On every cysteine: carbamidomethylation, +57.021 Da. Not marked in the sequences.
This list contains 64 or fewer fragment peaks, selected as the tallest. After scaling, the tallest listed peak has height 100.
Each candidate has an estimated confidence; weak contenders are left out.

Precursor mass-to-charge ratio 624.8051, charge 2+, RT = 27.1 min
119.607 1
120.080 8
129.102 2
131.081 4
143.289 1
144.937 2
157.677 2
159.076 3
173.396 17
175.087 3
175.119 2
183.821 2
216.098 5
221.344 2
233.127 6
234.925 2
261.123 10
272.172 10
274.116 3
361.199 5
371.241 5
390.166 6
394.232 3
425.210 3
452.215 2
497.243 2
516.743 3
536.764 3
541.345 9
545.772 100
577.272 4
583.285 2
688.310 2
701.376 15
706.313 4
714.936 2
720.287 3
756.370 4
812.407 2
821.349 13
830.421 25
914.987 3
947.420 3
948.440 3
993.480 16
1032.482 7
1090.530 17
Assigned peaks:
mz,ion
175.119,y1
272.172,y2
371.241,y3
541.345,y5
701.376,y6
830.421,y7
993.480,y8
497.243,y8^2+
1090.530,y9
545.772,y9^2+
159.076,b2
812.407,y7-18
536.764,y9-18^2+
131.081,a2
233.127,internal-PY-28
261.123,internal-PY
390.166,internal-PYE
First choice: SAPYECGIVPR
Reliability: almost certain
Mods: only the fixed ones
Formula: C54H85N15O17S
Monoisotopic mass: 1247.5969 Da
Explained intensity: 67%
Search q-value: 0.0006
Protein: NADH-quinone oxidoreductase subunit (nqo7, A0A0D8FWX6)
Residues: 38-48
Organism: Ferrimicrobium acidiphilum
Residues whose order the peaks leave open: S1-A2, G7-I8

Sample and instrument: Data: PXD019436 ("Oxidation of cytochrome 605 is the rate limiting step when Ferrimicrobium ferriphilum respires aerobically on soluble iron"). Taxon: Ferrimicrobium acidiphilum DSM 19497. Conditions of this sample: run type: fraction series; strain: DSM 19497; material: cells; fraction: basic reverse phase fraction 06. Peptides were produced with trypsin as the protease. MS instrument: Orbitrap Fusion | fragmentation: HCD.